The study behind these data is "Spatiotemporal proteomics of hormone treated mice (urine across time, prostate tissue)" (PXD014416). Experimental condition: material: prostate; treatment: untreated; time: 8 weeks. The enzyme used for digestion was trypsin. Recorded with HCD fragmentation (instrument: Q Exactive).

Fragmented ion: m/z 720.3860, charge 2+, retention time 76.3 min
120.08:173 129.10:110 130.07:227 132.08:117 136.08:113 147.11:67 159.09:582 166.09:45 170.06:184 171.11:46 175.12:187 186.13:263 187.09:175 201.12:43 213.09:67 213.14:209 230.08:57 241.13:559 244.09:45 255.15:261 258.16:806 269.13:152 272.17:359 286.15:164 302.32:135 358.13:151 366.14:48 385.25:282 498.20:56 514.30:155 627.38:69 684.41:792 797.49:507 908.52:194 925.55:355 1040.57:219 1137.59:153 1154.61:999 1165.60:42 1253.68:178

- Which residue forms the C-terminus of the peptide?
  That is arginine (R).

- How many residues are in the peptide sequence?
  12 amino acid residues.

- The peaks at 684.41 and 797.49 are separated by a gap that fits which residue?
  The gap equals 113.08 and corresponds to leucine or isoleucine (L/I), which has a residue mass of 113.08.

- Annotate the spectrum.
  175.12 [y1 +R], 272.17 [y2 +P], 385.25 [y3 +L], 514.30 [y4 +E], 627.38 [y5 +I], 684.41 [y6 +G], 797.49 [y7 +L], 925.55 [y8 +Q], 1040.57 [y9 +D], 1154.61 [y10 +N], 1253.68 [y11 +V], 286.15 [b2 +WV], 255.15 [y2-NH3], 908.52 [y8-NH3], 1137.59 [y10-NH3], 498.20 [b4-NH3], 258.16 [a2], 171.11 [internal LG], 230.08 [internal ND], 358.13 [internal NDQ], 159.09 [imm W]

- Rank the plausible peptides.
  WVNDQLGIELPR
Match probability: 99%

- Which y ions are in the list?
  y1, y2, y3, y4, y5, y6, y7, y8, y9, y10 and y11.

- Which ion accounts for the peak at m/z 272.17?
  You are looking at y2 at m/z 272.17, which corresponds to the last 2 residues (PR), charge 1+.